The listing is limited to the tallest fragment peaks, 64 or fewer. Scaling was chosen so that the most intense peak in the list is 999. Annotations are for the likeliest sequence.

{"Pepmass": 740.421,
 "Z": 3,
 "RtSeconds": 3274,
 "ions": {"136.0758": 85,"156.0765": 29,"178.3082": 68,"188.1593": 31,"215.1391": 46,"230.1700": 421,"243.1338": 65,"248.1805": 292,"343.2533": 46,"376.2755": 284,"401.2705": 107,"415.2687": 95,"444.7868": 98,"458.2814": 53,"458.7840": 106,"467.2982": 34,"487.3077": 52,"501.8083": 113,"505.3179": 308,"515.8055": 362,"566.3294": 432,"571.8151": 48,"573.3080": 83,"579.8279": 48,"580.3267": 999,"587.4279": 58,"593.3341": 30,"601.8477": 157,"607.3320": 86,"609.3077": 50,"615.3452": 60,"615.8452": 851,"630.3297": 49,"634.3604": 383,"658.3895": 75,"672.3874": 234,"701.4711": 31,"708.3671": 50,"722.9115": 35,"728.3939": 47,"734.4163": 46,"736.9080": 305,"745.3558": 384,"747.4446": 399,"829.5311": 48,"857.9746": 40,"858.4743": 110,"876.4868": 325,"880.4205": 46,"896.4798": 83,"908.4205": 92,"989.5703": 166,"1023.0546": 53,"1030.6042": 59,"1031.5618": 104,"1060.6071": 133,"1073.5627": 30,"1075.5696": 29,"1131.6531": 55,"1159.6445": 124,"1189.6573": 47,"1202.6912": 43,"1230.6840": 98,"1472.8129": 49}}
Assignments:
* 215.1391 = LE-CO internal
* 230.1700 = tag ion
* 243.1338 = LE internal
* 376.2755 = y1
* 415.2687 = b4++
* 458.7840 = b5++
* 487.3077 = y2-H2O
* 505.3179 = y2
* 515.8055 = b6++
* 571.8151 = b7-NH3++
* 580.3267 = b7++
* 587.4279 = b1
* 607.3320 = b8-NH3++
* 615.8452 = b8++
* 634.3604 = y3
* 672.3874 = b9++
* 701.4711 = b3
* 728.3939 = b10-NH3++
* 734.4163 = precursor-H2O+++
* 736.9080 = b10++
* 747.4446 = y4
* 829.5311 = b4
* 857.9746 = b12++
* 858.4743 = y5-H2O
* 876.4868 = y5
* 989.5703 = y6
* 1030.6042 = b6
* 1060.6071 = y7
* 1131.6531 = a7
* 1159.6445 = b7
* 1189.6573 = y8
* 1202.6912 = a8
* 1230.6840 = b8
* 1472.8129 = b10
Peptide call: (tmt)-K(tmt)GGQSNEALELEEK(tmt)
Confidence: 99%
Mods: a TMT 6/10/11-plex tag on the N-terminus, a TMT 6/10/11-plex tag on K1 and a TMT 6/10/11-plex tag on K14 | Theoretical neutral mass: 2218.2414 Da | Explained intensity: 70% | Protein match: Small integral membrane protein 24 (Smim24, Q0VG18) | Location: 94-107 | Order taken from the database: none

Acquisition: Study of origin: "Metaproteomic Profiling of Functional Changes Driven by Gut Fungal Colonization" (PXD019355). The sample under study is from Mus musculus. Experimental condition: material: jejunal tissue. Protein digestion was performed with trypsin. These are HCD spectra acquired on Orbitrap Fusion Lumos.